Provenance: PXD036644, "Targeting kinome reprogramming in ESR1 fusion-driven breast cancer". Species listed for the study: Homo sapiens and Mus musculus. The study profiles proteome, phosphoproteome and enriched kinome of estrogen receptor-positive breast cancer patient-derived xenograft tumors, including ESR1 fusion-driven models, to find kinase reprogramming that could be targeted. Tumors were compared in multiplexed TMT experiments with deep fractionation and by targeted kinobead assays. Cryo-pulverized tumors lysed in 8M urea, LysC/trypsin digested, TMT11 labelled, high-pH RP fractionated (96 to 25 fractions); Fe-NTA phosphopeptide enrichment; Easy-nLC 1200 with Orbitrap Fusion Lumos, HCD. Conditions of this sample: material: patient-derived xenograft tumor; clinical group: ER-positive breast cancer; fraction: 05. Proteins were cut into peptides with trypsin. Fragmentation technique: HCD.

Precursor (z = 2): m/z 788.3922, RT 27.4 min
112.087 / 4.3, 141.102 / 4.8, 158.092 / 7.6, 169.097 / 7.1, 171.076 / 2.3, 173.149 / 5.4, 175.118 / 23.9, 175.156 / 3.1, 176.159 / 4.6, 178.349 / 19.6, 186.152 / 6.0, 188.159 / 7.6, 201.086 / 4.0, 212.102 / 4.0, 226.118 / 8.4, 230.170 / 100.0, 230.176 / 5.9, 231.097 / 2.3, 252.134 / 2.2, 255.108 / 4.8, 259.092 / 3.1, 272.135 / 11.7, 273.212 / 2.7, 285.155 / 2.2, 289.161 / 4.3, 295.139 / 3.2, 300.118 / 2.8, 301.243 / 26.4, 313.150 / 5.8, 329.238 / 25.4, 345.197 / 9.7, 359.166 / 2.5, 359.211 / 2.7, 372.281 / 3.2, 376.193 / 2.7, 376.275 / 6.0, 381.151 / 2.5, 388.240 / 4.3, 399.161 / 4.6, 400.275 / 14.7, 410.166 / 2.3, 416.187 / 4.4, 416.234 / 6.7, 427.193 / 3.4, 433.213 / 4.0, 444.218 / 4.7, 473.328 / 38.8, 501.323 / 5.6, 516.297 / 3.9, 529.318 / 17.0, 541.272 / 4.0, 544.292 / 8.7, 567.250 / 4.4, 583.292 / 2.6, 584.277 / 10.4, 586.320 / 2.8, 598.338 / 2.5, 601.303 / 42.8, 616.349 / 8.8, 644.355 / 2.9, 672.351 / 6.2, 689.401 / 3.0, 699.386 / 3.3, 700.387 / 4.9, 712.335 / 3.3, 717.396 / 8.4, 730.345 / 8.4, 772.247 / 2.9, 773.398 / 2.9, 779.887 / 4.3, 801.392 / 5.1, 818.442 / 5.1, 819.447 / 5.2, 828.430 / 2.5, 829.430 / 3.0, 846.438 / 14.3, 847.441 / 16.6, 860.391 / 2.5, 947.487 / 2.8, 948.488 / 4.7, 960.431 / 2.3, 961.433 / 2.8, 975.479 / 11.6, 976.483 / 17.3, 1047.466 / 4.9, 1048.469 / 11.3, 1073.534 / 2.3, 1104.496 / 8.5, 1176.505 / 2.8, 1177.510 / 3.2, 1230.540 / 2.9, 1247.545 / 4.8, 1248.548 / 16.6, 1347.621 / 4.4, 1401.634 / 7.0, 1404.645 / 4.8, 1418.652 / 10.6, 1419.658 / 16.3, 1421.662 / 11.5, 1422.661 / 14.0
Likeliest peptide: (+229.16)-VAESTEEPAGSNR (0.99)
Molecular formula: C61[13C]4H107N18[15N]O26
Error: -2.6 ppm
Matched intensity: 53%
Bond coverage: 11 of 12
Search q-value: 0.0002
Source protein: Homocysteine-responsive endoplasmic reticulum-resident ubiquitin-like domain member 1 protein (HERPUD1, Q15011)
Protein positions: 101-113
Organism: Homo sapiens
Neutral mass: 1574.770 Da
Assigned peaks: 230.17 intact tag | 601.30 y6 | 301.24 a1 | 329.24 b1 | 175.12 y1 | 529.32 b3 | 400.28 b2 | 846.44 b6 | 272.14 y2-NH3 | 975.48 b7 | 584.28 y6-NH3 | 616.35 b4 | 730.35 y7 | 226.12 int. PAG | 717.40 b5 | 158.09 y1-NH3 | 313.15 int. PAGS | 501.32 a3 | 819.45 a6 iso1 | 818.44 a6 | 1047.47 y10 | 1247.55 y12 | 416.19 y4-NH3 | 289.16 y2 | 112.09 imm(R-NH3) | 433.21 y4 | 427.19 int. PAGSN | 712.34 y7-H2O | 699.39 b5-H2O | 372.28 a2 | 1177.51 y11 iso1 | 689.40 a5 | 1176.51 y11 | 961.43 y9 iso1 | 947.49 a7 | 376.19 y3 | 583.29 y6-H2O | 828.43 b6-H2O | 359.17 y3-NH3 | 598.34 b4-H2O | 960.43 y9